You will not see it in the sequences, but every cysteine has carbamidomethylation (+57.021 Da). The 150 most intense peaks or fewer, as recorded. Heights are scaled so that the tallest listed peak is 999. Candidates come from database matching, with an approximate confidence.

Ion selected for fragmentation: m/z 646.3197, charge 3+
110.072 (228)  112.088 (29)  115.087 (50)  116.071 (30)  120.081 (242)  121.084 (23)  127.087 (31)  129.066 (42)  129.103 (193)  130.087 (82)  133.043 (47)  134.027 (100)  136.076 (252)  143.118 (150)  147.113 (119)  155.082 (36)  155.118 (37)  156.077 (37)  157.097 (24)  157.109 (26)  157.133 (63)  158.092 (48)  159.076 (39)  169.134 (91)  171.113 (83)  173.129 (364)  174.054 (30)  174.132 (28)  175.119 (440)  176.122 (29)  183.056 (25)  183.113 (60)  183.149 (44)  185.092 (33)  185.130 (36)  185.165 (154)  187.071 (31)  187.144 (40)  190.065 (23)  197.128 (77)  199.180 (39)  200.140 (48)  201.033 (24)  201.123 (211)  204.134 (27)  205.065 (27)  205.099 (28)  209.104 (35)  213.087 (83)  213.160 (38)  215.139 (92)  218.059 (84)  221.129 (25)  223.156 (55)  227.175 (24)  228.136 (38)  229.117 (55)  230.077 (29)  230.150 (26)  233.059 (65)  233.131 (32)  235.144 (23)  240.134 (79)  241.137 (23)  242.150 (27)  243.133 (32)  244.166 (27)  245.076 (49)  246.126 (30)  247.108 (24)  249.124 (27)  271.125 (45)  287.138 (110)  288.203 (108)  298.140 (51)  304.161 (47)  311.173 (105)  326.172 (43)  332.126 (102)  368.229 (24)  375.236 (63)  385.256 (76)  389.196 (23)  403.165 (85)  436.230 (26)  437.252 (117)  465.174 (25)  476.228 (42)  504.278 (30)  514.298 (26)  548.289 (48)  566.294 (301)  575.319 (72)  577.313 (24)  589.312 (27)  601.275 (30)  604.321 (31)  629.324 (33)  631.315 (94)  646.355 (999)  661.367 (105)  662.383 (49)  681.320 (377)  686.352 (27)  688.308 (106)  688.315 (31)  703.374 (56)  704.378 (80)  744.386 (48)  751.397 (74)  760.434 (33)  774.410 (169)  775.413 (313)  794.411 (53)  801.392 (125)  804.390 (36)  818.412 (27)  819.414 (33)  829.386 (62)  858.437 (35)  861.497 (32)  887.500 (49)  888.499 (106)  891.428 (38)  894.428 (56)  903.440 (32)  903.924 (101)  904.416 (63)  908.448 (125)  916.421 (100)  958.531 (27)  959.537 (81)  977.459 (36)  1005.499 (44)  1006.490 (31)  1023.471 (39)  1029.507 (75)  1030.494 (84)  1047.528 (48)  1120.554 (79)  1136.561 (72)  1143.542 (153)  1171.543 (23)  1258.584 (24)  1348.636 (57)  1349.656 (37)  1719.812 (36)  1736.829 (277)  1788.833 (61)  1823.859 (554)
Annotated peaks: y1 175.119 | y3 437.252 | y4 566.294 | y5 681.320 | y6 794.411 | y7 908.448 | y8 1023.471 | y9 1136.561 | y11 1348.636 | y14 1736.829 | y15 1823.859 | b2 201.123 | b5 589.312 | b7 801.392 | b9 1029.507 | b10 1143.542 | y1-H2O 157.109 | y1-NH3 158.092 | y4-H2O 548.289 | y6-NH3 2+ 389.196 | y7-NH3 891.428 | y14-NH3 1719.812 | y15-NH3 2+ 903.924 | b2-H2O 183.113 | a2 173.129 | internal PD-CO 185.092 | internal NI-CO 200.140 | internal PD 213.087 | internal NI 228.136 | internal DI 229.117 | internal DN 230.077 | internal DE 245.076 | internal PDI 326.172 | internal STMR 476.228 | immonium R-NH3 112.088 | immonium Y 136.076 | a2 isotope 174.132 | y1 isotope 176.122
Match: ISTMRPDIDNIDEYVR (near certain)
Chemical formula: C82H133N23O29S; Theoretical neutral mass: 1935.9360 Da; Error: +0.6 ppm; Matched intensity: 37%; Backbone bonds with an ion: 11 of 15; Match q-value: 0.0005; Neutral mass: 1935.937 Da

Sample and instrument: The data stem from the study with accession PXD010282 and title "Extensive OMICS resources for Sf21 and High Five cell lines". The study covers Spodoptera frugiperda and Trichoplusia ni. Sample details: strain: Sf21; material: cells; extract: tryptic peptides, high pH reversed-phase prefractionated; method: MaxQuant Andromeda peak list, HCD FTMS. The sample was digested using trypsin. Fragments with a clear isotope pattern were recalculated as singly charged ions.